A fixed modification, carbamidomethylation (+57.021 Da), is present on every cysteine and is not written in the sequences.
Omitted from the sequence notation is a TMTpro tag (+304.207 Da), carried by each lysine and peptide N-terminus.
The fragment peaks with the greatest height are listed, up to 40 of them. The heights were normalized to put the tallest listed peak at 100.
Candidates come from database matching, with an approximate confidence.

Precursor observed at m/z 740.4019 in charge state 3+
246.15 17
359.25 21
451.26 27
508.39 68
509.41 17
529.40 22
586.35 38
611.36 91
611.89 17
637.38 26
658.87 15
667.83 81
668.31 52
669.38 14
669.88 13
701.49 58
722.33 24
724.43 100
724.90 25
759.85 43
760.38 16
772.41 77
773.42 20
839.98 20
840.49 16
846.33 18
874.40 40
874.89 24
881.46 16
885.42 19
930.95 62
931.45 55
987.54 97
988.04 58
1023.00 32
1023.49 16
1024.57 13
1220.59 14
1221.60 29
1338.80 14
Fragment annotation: 246.15 y2, 359.25 y3, 529.40 y5, 586.35 y6, 701.49 y7, 772.41 y8, 885.42 y9, 1221.60 b8, 611.36 b8²⁺, 667.83 b9²⁺, 759.85 b11²⁺, 846.33 b13²⁺, 874.40 b14²⁺, 930.95 b15²⁺, 987.54 b16²⁺, 1023.00 b17²⁺, 658.87 b9-H2O²⁺
Putative peptide: PEELGFDELLADGGLIAR, 0.99
Calculated monoisotopic mass: 2218.1806 Da; Mass error: +1.5 ppm; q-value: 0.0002; From protein: Uncharacterized protein (KY5_4970, A0A291QEJ6)

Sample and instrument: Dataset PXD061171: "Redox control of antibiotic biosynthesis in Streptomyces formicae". Species of origin: Streptomyces formicae. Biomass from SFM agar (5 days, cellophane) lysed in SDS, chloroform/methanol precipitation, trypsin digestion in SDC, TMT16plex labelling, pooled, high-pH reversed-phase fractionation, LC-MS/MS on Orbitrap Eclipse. Experimental condition: material: whole-cell biomass; medium: SFM agar; time: 5 days growth. Protein digestion was performed with trypsin. The spectra come from Orbitrap Eclipse, and fragmentation was by CID. Fragment masses are of low resolution, good to about 0.5 m/z.